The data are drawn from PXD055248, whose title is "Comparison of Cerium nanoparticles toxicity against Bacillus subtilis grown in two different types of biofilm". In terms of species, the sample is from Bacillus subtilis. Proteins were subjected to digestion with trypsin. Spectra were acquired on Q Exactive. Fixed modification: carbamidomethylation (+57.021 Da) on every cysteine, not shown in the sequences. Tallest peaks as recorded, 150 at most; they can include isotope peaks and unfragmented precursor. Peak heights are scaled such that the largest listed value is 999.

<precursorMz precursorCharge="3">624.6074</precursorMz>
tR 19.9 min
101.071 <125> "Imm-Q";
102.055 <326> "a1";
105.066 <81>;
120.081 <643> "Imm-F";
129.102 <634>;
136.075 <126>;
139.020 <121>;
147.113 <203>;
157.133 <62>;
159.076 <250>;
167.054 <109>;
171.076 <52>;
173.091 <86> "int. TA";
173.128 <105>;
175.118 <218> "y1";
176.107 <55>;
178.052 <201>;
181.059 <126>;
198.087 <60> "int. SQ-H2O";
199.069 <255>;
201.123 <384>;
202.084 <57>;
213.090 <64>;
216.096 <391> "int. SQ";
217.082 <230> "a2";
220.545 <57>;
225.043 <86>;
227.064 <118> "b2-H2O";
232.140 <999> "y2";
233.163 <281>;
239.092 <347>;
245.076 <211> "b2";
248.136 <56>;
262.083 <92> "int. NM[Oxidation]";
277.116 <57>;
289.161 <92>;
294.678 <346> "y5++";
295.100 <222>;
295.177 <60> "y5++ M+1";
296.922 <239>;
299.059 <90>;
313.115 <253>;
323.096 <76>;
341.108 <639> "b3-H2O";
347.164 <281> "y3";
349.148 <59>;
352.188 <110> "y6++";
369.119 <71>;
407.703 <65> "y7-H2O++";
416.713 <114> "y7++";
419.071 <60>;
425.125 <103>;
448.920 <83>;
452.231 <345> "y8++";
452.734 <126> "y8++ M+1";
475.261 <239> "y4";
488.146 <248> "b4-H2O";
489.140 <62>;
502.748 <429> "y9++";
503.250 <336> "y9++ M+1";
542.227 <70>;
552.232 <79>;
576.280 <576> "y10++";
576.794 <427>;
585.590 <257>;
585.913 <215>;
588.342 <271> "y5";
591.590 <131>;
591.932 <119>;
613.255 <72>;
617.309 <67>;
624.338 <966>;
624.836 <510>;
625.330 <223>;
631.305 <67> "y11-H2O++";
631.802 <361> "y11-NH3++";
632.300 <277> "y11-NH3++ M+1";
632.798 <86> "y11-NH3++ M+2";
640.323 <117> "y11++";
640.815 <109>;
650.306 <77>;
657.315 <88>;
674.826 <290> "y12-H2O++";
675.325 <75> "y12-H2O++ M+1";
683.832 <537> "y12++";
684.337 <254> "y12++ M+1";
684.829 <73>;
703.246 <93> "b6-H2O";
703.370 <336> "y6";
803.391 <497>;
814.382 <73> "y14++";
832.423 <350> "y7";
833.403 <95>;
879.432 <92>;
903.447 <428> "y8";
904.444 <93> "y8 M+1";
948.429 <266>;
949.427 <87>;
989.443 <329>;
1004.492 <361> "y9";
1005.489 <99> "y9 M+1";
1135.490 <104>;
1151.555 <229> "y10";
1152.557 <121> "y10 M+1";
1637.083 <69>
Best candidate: EDNM[Oxidation]SQFTAEDLKDGR (0.99)
Theoretical neutral mass: 1870.8003 Da; Precursor mass error: +0.0 ppm; Share of listed intensity explained: 54%; Bond coverage: 13 of 15; Precursor neutral mass: 1870.800 Da; Termini: one end was not made by the enzyme; Order not fixed by the main ion series: E1-D2, N3-M4